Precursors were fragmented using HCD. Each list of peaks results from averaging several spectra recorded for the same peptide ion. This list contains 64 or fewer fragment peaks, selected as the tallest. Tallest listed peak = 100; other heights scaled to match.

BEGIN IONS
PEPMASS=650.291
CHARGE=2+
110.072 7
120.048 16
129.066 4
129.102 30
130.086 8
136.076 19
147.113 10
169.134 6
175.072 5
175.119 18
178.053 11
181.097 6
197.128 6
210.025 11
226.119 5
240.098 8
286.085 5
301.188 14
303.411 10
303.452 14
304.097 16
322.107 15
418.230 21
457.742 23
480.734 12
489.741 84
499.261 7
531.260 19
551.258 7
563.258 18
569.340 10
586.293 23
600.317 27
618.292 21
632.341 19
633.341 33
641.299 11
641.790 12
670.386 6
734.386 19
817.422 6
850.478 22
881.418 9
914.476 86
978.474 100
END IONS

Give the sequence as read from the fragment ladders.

Precursor neutral mass is 1298.567 Da (m/z 650.291, charge state 2+).

y fragments, read from the C-terminus, starting with one water and one proton (19.018):
y1 175.119: +156.101 = R
y(n) 633.341: +458.222 = an unassigned stretch
y(n) 734.386: +101.045 = T
y(n) 881.418: +147.032 = M(+15.99)
y(n) 978.474: +97.056 = P
The whole peptide (MH+) lies 321.10 above the last y ion, matching an unassigned stretch

From the N-terminus, the b series, with one proton (1.007) as its origin:
b2 175.072: +174.065 = a gap, perhaps A + C, or S + S
b3 322.107: +147.035 = M(+15.99)

Combined: [174.065 Da]M[+15.9949]PM[+15.9949]T[458.222 Da]R. These steps give only the mass of each gap.

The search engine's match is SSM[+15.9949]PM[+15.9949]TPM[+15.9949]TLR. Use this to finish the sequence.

174.065 = SS (calculated 174.064)
458.222 = PM[+15.9949]TL (calculated 458.220)
Total: 1298.567 Da calculated, 1298.567 Da from the precursor.

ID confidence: 0.99
Peaks accounted for: 175.119 y1+ | 633.341 y5+ | 734.386 y6+ | 881.418 y7+ | 978.474 y8+ | 489.741 y8++ | 563.258 y9++ | 175.072 b2+ | 322.107 b3+ | 569.340 y5-CH4SO+ | 670.386 y6-CH4SO+ | 817.422 y7-CH4SO+ | 914.476 y8-CH4SO+ | 457.742 y8-CH4SO++ | 480.734 y8-H2O++ | 531.260 y9-CH4SO++ | 304.097 b3-H2O+ | 618.292 precursor-CH4SO++